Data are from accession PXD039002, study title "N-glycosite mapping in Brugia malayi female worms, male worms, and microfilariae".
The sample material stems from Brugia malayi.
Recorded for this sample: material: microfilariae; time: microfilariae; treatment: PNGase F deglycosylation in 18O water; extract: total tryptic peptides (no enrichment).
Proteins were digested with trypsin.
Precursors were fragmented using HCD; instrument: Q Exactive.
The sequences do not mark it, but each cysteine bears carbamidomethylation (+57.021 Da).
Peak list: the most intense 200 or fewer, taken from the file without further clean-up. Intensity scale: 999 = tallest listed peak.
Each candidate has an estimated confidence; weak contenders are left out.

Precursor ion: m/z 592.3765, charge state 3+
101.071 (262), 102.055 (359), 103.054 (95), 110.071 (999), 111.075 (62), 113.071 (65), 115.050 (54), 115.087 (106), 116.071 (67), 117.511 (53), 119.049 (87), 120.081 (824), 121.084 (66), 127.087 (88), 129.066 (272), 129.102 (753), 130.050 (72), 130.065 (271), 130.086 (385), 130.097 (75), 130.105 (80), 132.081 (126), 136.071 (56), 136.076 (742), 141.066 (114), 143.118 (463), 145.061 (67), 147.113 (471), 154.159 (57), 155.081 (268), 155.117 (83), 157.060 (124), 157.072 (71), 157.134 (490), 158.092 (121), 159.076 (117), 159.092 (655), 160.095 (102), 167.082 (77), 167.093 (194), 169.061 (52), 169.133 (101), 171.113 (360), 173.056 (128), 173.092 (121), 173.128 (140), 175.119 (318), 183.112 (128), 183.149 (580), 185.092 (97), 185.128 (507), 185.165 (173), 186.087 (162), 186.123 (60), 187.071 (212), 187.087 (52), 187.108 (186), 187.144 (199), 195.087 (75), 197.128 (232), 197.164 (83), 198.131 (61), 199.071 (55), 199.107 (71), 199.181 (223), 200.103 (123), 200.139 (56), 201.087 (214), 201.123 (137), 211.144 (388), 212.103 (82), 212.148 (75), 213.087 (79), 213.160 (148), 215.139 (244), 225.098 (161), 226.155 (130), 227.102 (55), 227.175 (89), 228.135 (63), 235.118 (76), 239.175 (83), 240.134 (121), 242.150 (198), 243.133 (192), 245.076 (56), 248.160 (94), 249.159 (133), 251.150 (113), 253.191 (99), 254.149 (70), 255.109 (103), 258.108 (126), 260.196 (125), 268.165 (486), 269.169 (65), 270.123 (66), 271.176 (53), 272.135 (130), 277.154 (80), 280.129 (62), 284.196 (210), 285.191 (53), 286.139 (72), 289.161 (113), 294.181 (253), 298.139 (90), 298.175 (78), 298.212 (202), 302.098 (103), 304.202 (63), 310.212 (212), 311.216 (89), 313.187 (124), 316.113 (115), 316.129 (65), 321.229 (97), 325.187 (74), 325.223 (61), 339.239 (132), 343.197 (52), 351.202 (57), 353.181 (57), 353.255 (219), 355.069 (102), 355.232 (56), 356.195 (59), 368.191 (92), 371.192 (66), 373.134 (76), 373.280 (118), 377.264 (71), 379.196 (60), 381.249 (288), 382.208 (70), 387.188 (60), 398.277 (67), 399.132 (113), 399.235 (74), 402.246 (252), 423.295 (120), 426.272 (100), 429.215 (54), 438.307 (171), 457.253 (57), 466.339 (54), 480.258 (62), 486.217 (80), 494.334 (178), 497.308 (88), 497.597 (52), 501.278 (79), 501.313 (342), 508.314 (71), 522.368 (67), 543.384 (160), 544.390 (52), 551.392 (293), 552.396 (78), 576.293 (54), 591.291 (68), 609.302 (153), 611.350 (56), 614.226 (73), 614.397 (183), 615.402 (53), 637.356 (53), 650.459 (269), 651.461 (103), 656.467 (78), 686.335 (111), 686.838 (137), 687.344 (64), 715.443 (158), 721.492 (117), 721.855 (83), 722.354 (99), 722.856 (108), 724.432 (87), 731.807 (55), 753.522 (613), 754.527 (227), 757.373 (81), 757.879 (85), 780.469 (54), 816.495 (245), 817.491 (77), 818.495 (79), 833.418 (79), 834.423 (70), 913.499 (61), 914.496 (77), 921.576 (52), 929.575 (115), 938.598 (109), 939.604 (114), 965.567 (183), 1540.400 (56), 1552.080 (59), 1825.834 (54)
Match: IALLGAAGGIGQPLGLLLK
ID confidence: fairly confident
Other contenders: n/a
Modified residues: none; Formula: C83H147N21O21; Matched intensity: 17%; Bonds covered: 10 of 18; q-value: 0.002; From protein: Malate dehydrogenase (bma-mdh-2, A0A0H5SP26); Organism: Brugia malayi; Precursor neutral mass: 1774.108 Da
Ion assignments:
m/z 129.102: y1-H2O+
m/z 753.522: y7+
m/z 185.128: b2+
m/z 157.134: a2+
m/z 147.113: y1+
m/z 130.086: y1-NH3+
m/z 101.071: imm Q
m/z 754.527: y7+ isotope
m/z 298.212: b3+
m/z 187.144: y3++
m/z 543.384: y5+
m/z 260.196: y2+
m/z 373.280: y3+
m/z 939.604: y9+ isotope
m/z 938.598: y9+
m/z 724.432: b9+
m/z 656.467: y6+
m/z 377.264: y7++
m/z 544.390: y5+ isotope
m/z 921.576: y9-NH3+